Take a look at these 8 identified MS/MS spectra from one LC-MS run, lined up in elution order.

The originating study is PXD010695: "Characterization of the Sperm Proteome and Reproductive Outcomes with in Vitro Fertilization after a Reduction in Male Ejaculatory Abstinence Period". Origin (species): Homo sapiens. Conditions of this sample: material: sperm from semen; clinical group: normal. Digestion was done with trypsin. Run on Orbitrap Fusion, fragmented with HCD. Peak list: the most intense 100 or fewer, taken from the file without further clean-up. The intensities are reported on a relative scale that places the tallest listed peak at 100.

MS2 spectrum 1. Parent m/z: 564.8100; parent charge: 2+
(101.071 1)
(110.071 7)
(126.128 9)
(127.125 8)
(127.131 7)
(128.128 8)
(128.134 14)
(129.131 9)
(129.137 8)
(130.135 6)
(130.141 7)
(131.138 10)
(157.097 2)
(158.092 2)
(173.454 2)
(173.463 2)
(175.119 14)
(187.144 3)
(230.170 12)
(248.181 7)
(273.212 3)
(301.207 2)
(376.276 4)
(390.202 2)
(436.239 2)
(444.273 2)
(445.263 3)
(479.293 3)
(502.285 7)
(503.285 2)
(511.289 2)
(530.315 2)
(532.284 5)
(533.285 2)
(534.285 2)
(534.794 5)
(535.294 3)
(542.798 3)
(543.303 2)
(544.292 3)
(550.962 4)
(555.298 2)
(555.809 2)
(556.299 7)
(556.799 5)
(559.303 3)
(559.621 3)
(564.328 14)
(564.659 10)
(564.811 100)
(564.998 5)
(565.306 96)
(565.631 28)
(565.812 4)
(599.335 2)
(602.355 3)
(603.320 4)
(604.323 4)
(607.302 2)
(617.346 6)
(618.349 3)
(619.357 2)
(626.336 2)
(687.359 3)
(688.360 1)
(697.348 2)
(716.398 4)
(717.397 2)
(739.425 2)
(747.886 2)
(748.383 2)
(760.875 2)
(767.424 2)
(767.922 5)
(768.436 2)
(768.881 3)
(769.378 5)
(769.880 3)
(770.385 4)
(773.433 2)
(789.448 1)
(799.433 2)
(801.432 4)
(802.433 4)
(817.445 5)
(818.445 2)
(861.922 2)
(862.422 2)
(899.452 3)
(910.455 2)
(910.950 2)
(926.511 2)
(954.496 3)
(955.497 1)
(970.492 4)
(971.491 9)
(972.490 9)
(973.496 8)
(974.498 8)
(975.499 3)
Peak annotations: 564.811 [prec++], 175.119 [y1], 128.134 [reporter ion], 230.170 [intact tag], 131.138 [reporter ion], 126.128 [reporter ion], 129.131 [reporter ion], 127.125 [reporter ion], 128.128 [reporter ion], 129.137 [reporter ion], 127.131 [reporter ion], 556.299 [prec-NH3++], 110.071 [immonium H], 130.141 [reporter ion], 130.135 [reporter ion], 817.445 [b5], 556.799 [prec-NH3++ 13C], 716.398 [b4], 954.496 [b6], 602.355 [b3], 390.202 [b1], 739.425 [y6], 158.092 [y1-NH3], 926.511 [a6], 555.809 [prec-H2O++], 818.445 [b5 13C], 799.433 [b5-H2O], 717.397 [b4 13C], 626.336 [y5], 955.497 [b6 13C], 789.448 [a5]
Possible identities:
1. (tmt)-C(cam)LVNTHR: 99%
Order not shown by the fragments: none

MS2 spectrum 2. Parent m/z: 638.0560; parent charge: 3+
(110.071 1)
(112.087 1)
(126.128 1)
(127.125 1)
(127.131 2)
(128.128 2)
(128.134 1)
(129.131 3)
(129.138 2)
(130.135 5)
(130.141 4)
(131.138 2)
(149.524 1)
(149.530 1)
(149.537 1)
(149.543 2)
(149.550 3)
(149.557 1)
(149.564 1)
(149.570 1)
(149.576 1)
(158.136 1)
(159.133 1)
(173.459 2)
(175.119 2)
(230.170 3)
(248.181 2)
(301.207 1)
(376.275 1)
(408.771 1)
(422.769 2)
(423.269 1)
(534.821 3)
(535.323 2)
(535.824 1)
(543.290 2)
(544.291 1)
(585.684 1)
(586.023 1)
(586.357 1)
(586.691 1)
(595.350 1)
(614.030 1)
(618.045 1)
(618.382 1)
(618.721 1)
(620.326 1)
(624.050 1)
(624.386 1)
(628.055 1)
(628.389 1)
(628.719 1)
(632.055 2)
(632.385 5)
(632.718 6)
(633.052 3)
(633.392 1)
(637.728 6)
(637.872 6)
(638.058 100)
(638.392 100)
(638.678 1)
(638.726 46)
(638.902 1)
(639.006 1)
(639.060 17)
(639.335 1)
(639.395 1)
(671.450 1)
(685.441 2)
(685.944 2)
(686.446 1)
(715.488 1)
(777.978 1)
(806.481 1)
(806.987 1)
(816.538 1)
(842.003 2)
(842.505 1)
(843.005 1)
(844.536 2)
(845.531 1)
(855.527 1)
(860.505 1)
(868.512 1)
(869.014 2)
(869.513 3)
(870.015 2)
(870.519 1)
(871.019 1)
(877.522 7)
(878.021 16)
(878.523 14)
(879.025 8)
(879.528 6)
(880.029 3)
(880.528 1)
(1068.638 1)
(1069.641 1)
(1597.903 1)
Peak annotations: 638.058 [prec+++], 638.392 [prec+++ 13C], 638.726 [prec+++ 13C2], 639.060 [prec+++ 13C3], 632.718 [prec-NH3+++ 13C], 632.385 [prec-NH3+++], 130.135 [reporter ion], 130.141 [reporter ion], 633.052 [prec-NH3+++ 13C2], 534.821 [y8++], 230.170 [intact tag], 129.131 [reporter ion], 131.138 [reporter ion], 129.138 [reporter ion], 632.055 [prec-H2O+++], 844.536 [b4], 685.441 [b7++], 422.769 [b4++], 128.128 [reporter ion], 127.131 [reporter ion], 535.323 [y8++ 13C], 685.944 [b7++ 13C], 175.119 [y1], 543.290 [y5], 1068.638 [y8], 128.134 [reporter ion], 806.481 [y11++], 1069.641 [y8 13C], 633.392 [prec-NH3+++ 13C3], 126.128 [reporter ion], 127.125 [reporter ion], 423.269 [b4++ 13C], 535.824 [y8++ 13C2], 806.987 [y11++ 13C], 301.207 [b1], 715.488 [b3], 686.446 [b7++ 13C2], 777.978 [y10++], 112.087 [immonium R-NH3], 544.291 [y5 13C], 816.538 [a4]
Possible identities:
1. (tmt)-AGK(tmt)EPAK(tmt)PSPSR: 99%
Order not shown by the fragments: P5-K7, P8-S11

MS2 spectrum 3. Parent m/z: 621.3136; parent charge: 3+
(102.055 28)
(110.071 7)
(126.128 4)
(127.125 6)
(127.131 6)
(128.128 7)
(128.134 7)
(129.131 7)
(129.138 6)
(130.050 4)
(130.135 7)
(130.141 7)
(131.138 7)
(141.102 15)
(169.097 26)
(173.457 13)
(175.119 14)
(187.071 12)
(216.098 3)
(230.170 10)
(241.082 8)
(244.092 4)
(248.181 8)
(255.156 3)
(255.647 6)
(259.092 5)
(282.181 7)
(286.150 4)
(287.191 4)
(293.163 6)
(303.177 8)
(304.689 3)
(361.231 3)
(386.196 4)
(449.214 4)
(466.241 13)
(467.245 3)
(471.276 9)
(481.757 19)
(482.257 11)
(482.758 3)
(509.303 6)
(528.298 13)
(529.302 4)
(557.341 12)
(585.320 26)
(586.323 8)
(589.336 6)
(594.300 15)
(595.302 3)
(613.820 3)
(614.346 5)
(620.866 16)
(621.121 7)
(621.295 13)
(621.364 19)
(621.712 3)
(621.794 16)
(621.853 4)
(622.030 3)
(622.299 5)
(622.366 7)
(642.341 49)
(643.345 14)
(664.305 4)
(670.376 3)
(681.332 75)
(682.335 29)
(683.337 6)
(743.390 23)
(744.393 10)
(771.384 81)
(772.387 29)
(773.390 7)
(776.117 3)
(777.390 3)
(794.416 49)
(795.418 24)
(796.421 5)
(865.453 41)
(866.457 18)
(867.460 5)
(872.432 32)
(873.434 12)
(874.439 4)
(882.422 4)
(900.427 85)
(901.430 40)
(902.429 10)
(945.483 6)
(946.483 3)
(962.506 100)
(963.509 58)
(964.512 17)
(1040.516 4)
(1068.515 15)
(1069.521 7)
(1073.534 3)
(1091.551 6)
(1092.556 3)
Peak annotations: 962.506 [y8], 900.427 [b8], 771.384 [b7], 681.332 [y5], 963.509 [y8 13C], 642.341 [b6], 794.416 [y6], 865.453 [y7], 901.430 [b8 13C], 872.432 [a8], 772.387 [b7 13C], 682.335 [y5 13C], 102.055 [immonium E], 585.320 [b5], 169.097 [int PA], 795.418 [y6 13C], 743.390 [a7], 481.757 [y8++], 866.457 [y7 13C], 964.512 [y8 13C2], 594.300 [y4], 1068.515 [b10], 141.102 [int PA-CO], 643.345 [b6 13C], 175.119 [y1], 528.298 [b4], 466.241 [y3], 187.071 [int GE], 873.434 [a8 13C], 482.257 [y8++ 13C], 230.170 [intact tag], 902.429 [b8 13C2], 744.393 [a7 13C], 471.276 [b3], 241.082 [int EE-H2O], 586.323 [b5 13C], 303.177 [y2], 128.128 [reporter ion], 128.134 [reporter ion], 1069.521 [b10 13C], 282.181 [int PAL], 773.390 [b7 13C2], 129.131 [reporter ion], 131.138 [reporter ion], 130.141 [reporter ion], 130.135 [reporter ion], 129.138 [reporter ion], 945.483 [y8-NH3], 127.125 [reporter ion], 683.337 [y5 13C2], 127.131 [reporter ion], 1091.551 [y9], 796.421 [y6 13C2], 614.346 [a6], 867.460 [y7 13C2], 259.092 [int EE], 449.214 [y3-NH3], 287.191 [b1], 1040.516 [a10], 244.092 [int GGE], 664.305 [y5-NH3], 882.422 [b8-H2O], 286.150 [y2-NH3], 126.128 [reporter ion], 874.439 [a8 13C2], 529.302 [b4 13C], 595.302 [y4 13C], 467.245 [y3 13C], 1092.556 [y9 13C], 216.098 [int SQ], 482.758 [y8++ 13C2], 1073.534 [y9-H2O], 777.390 [y6-NH3], 946.483 [y8-NH3 13C]
Possible identities:
1. (tmt)-GPSGGGEEPALSQYQR: 99%
Order not shown by the fragments: P2-S3

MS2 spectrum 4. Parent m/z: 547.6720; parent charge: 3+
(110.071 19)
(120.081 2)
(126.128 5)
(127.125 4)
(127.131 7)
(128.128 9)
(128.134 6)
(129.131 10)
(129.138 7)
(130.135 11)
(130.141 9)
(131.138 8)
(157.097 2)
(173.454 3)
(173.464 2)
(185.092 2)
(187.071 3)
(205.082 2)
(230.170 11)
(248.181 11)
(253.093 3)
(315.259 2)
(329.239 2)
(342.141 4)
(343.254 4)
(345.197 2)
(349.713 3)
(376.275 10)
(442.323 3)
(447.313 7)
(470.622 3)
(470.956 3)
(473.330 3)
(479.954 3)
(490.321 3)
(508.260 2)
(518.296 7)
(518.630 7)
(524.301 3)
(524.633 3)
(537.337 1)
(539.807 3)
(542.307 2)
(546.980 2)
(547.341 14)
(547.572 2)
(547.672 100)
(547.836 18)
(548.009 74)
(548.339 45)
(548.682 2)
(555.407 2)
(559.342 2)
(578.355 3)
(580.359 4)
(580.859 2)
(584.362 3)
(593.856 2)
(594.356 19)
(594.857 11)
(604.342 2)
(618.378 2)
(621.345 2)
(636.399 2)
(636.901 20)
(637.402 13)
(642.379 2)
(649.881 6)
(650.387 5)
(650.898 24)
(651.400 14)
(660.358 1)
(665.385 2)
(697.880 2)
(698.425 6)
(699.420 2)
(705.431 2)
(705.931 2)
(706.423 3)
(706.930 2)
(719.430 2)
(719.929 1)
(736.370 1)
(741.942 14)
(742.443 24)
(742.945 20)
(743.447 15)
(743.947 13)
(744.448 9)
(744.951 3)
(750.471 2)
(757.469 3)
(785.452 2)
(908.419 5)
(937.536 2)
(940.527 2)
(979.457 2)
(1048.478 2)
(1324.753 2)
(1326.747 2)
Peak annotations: 547.672 [prec+++], 548.009 [prec+++ 13C], 548.339 [prec+++ 13C2], 230.170 [intact tag], 130.135 [reporter ion], 376.275 [y1], 129.131 [reporter ion], 130.141 [reporter ion], 128.128 [reporter ion], 131.138 [reporter ion], 127.131 [reporter ion], 129.138 [reporter ion], 649.881 [y7++], 128.134 [reporter ion], 650.387 [y7++ 13C], 126.128 [reporter ion], 127.125 [reporter ion], 343.254 [b1], 584.362 [y6++], 120.081 [immonium F], 315.259 [a1], 660.358 [b4]
Possible identities:
1. (tmt)-IMGETFK(tmt)K(tmt): 90%
Order not shown by the fragments: G3-E4, T5-K7

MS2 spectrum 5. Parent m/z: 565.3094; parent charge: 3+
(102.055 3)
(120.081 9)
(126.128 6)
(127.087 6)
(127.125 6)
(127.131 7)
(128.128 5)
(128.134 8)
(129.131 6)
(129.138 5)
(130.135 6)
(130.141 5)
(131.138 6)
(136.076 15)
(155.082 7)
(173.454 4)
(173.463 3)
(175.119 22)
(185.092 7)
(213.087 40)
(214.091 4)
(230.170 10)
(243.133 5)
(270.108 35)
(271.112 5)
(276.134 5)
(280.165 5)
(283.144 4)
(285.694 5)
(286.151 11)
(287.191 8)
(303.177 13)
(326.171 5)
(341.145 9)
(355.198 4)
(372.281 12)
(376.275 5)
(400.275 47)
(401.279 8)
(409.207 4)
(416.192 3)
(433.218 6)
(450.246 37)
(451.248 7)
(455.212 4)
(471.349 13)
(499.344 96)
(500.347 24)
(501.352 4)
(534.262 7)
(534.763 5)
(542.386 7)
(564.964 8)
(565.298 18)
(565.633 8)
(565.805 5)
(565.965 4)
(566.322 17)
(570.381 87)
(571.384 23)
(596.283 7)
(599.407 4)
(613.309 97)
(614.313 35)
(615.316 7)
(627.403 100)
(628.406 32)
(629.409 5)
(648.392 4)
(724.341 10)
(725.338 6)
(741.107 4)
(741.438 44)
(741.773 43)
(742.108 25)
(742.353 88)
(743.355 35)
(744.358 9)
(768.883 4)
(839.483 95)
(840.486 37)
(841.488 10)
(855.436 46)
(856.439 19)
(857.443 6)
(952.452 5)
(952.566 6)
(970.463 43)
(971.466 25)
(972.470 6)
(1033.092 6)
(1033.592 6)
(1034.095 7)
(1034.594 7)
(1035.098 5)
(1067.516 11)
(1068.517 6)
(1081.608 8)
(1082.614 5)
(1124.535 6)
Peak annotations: 627.403 [b5], 613.309 [y4], 499.344 [b3], 839.483 [b7], 742.353 [y5], 570.381 [b4], 400.275 [b2], 855.436 [y6], 970.463 [y7], 213.087 [int PD], 840.486 [b7 13C], 450.246 [y3], 614.313 [y4 13C], 270.108 [int GPD], 743.355 [y5 13C], 628.406 [b5 13C], 971.466 [y7 13C], 500.347 [b3 13C], 571.384 [b4 13C], 175.119 [y1], 856.439 [y6 13C], 136.076 [immonium Y], 303.177 [y2], 471.349 [a3], 372.281 [a2], 1067.516 [y8], 286.151 [y2-NH3], 724.341 [y5-H2O], 230.170 [intact tag], 841.488 [b7 13C2], 120.081 [immonium F], 341.145 [int AGPD], 744.358 [y5 13C2], 287.191 [b1], 1081.608 [b9], 401.279 [b2 13C], 128.134 [reporter ion], 534.262 [y8++], 451.248 [y3 13C], 185.092 [int PD-CO], 615.316 [y4 13C2], 127.131 [reporter ion], 596.283 [y4-NH3], 542.386 [a4], 155.082 [int GP], 127.087 [int GP-CO], 1068.517 [y8 13C], 127.125 [reporter ion], 131.138 [reporter ion], 972.470 [y7 13C2], 952.566 [b8], 433.218 [y3-NH3], 129.131 [reporter ion], 126.128 [reporter ion], 1124.535 [y9], 857.443 [y6 13C2], 130.135 [reporter ion], 326.171 [int PDL], 243.133 [int LE], 629.409 [b5 13C2], 129.138 [reporter ion], 130.141 [reporter ion], 952.452 [y7-H2O], 534.763 [y8++ 13C], 271.112 [int GPD 13C], 276.134 [int FQ], 128.128 [reporter ion], 1082.614 [b9 13C], 501.352 [b3 13C2], 214.091 [int PD 13C], 455.212 [int PDLE], 599.407 [a5], 102.055 [immonium E]
Possible identities:
1. (tmt)-GLVAGPDLEYFQR: 99%
Order not shown by the fragments: none

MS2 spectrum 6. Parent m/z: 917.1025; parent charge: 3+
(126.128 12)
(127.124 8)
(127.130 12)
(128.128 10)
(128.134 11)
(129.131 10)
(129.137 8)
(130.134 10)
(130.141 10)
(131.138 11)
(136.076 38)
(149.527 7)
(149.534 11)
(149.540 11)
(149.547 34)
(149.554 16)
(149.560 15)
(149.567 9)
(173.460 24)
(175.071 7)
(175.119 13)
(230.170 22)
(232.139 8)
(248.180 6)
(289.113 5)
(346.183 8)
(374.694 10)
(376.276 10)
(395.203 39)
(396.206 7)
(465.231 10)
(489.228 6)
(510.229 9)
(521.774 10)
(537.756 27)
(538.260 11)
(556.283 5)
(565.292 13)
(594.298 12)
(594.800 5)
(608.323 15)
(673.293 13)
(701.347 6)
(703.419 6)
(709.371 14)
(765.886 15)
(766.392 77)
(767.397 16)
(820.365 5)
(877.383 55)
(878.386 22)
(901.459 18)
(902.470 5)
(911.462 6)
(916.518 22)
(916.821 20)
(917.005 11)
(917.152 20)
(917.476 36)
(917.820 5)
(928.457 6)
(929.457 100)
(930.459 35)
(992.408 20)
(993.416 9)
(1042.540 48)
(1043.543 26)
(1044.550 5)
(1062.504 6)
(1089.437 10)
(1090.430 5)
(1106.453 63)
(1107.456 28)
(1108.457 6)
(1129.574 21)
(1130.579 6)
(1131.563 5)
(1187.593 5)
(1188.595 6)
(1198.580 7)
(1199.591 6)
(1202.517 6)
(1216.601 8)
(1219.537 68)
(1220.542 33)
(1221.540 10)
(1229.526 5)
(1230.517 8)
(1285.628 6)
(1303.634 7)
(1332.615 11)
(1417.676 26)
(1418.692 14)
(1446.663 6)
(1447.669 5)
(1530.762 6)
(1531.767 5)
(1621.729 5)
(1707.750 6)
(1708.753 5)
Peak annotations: 929.457 [b6], 766.392 [b5], 1219.537 [y10], 1106.453 [y9], 877.383 [y7], 1042.540 [b7], 395.203 [y3], 136.076 [immonium Y], 930.459 [b6 13C], 1220.542 [y10 13C], 1107.456 [y9 13C], 1417.676 [b11], 1043.543 [b7 13C], 230.170 [intact tag], 878.386 [y7 13C], 1129.574 [b8], 992.408 [y8], 901.459 [a6], 767.397 [b5 13C], 608.323 [b3], 709.371 [b4], 175.119 [y1], 673.293 [y5], 126.128 [reporter ion], 127.130 [reporter ion], 1332.615 [y11], 131.138 [reporter ion], 128.134 [reporter ion], 129.131 [reporter ion], 128.128 [reporter ion], 130.134 [reporter ion], 130.141 [reporter ion], 1221.540 [y10 13C2], 993.416 [y8 13C], 510.229 [y4], 127.124 [reporter ion], 232.139 [y2], 1216.601 [b9], 129.137 [reporter ion], 1303.634 [b10], 396.206 [y3 13C], 175.071 [int SS], 1202.517 [y10-NH3], 1108.457 [y9 13C2], 1130.579 [b8 13C], 1530.762 [b12], 1446.663 [y12], 1285.628 [b10-H2O], 1707.750 [y15], 902.470 [a6 13C], 820.365 [y6], 1044.550 [b7 13C2], 1447.669 [y12 13C], 1531.767 [b12 13C], 289.113 [int SSN], 1708.753 [y15 13C]
Possible identities:
1. (tmt)-YSQTGYLSSSNIINDGFYDYGR: 99%
Order not shown by the fragments: Y1-Q3

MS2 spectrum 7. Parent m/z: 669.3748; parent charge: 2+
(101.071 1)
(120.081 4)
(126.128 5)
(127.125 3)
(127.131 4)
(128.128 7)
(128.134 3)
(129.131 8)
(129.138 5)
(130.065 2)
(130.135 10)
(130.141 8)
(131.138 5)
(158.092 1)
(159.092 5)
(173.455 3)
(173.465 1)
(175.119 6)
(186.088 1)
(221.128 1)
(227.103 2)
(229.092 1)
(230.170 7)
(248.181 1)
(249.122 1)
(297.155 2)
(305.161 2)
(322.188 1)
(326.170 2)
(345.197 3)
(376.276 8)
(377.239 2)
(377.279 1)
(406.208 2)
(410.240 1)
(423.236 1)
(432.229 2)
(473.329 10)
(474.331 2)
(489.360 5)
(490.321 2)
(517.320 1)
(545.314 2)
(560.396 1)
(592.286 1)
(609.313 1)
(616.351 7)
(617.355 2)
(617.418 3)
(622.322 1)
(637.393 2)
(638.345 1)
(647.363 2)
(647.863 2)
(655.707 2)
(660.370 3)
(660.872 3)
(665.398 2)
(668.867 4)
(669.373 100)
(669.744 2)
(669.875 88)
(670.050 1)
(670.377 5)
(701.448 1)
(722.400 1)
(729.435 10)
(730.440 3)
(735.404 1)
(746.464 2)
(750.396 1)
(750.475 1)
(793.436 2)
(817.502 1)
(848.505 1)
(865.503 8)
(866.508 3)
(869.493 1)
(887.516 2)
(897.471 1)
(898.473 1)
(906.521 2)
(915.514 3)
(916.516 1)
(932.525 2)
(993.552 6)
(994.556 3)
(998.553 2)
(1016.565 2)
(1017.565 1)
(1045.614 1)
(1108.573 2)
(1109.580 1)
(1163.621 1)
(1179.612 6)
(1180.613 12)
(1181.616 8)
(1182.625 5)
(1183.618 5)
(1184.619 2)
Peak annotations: 669.373 [prec++], 669.875 [prec++ 13C], 729.435 [b5], 130.135 [reporter ion], 129.131 [reporter ion], 130.141 [reporter ion], 616.351 [b4], 230.170 [intact tag], 128.128 [reporter ion], 175.119 [y1], 993.552 [y8], 126.128 [reporter ion], 131.138 [reporter ion], 159.092 [immonium W], 129.138 [reporter ion], 670.377 [prec++ 13C2], 120.081 [immonium F], 127.131 [reporter ion], 730.440 [b5 13C], 994.556 [y8 13C], 915.514 [b6], 345.197 [b1], 128.134 [reporter ion], 660.370 [prec-H2O++], 127.125 [reporter ion], 660.872 [prec-H2O++ 13C], 1016.565 [b7], 793.436 [y6], 305.161 [y4++], 617.355 [b4 13C], 545.314 [b3], 432.229 [b2], 906.521 [y7], 998.553 [b7-H2O], 887.516 [a6], 406.208 [y3-NH3], 916.516 [b6 13C], 1017.565 [b7 13C], 592.286 [y4-NH3], 322.188 [y2], 158.092 [y1-NH3], 517.320 [a3], 722.400 [y5], 1163.621 [b8], 423.236 [y3], 609.313 [y4]
Possible identities:
1. (tmt)-DSLALWTFR: 99%
Order not shown by the fragments: none

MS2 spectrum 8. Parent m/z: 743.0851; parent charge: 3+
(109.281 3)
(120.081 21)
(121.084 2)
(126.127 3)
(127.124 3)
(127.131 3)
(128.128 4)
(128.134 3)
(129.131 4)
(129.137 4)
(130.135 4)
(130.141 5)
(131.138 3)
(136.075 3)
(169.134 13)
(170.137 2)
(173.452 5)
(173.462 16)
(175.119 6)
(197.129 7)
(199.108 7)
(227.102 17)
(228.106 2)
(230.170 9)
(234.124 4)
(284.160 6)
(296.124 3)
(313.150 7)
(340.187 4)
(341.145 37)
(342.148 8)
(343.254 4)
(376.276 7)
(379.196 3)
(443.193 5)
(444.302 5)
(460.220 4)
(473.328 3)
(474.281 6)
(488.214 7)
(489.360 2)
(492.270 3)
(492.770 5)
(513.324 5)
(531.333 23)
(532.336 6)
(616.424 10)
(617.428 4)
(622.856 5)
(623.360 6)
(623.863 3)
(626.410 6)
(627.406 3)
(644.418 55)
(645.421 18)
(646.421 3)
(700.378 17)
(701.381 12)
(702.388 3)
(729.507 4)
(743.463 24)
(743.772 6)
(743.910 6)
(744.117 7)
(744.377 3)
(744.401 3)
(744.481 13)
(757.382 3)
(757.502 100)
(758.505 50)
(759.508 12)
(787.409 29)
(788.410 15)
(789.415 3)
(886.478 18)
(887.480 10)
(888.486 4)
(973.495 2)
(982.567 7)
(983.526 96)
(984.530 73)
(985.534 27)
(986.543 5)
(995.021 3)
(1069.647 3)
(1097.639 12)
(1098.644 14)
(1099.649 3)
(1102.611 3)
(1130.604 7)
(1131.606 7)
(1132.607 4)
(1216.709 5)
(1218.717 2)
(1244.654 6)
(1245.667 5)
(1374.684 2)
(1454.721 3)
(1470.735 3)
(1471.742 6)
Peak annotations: 757.502 [b5], 983.526 [y8], 984.530 [y8 13C], 644.418 [b4], 758.505 [b5 13C], 341.145 [int PEN], 787.409 [y6], 985.534 [y8 13C2], 531.333 [b3], 120.081 [immonium F], 645.421 [b4 13C], 886.478 [y7], 227.102 [int PE], 700.378 [y5], 788.410 [y6 13C], 1098.644 [b8 13C], 169.134 [int PV-CO], 1097.639 [b8], 759.508 [b5 13C2], 701.381 [y5 13C], 616.424 [a4], 887.480 [y7 13C], 230.170 [intact tag], 342.148 [int PEN 13C], 1130.604 [y9], 1131.606 [y9 13C], 488.214 [int PENF], 199.108 [int PE-CO], 197.129 [int PV], 175.119 [y1], 532.336 [b3 13C], 626.410 [b4-H2O], 474.281 [y3], 284.160 [int PVS], 1471.742 [y12 13C], 513.324 [b3-H2O], 986.543 [y8 13C3], 444.302 [b2], 130.141 [reporter ion], 128.128 [reporter ion], 343.254 [b1], 129.137 [reporter ion], 888.486 [y7 13C2], 1132.607 [y9 13C2], 340.187 [int LPE], 617.428 [a4 13C], 129.131 [reporter ion], 729.507 [a5], 130.135 [reporter ion], 1470.735 [y12], 126.127 [reporter ion], 789.415 [y6 13C2], 492.270 [y8++], 646.421 [b4 13C2], 127.131 [reporter ion], 1099.649 [b8 13C2], 128.134 [reporter ion], 131.138 [reporter ion], 1069.647 [a8], 127.124 [reporter ion], 702.388 [y5 13C2], 228.106 [int PE 13C], 121.084 [immonium F 13C], 170.137 [int PV-CO 13C]
Possible identities:
1. (tmt)-LTSILPENFPVSPELWR: 99%
Order not shown by the fragments: P6-N8, P13-E14, L15-W16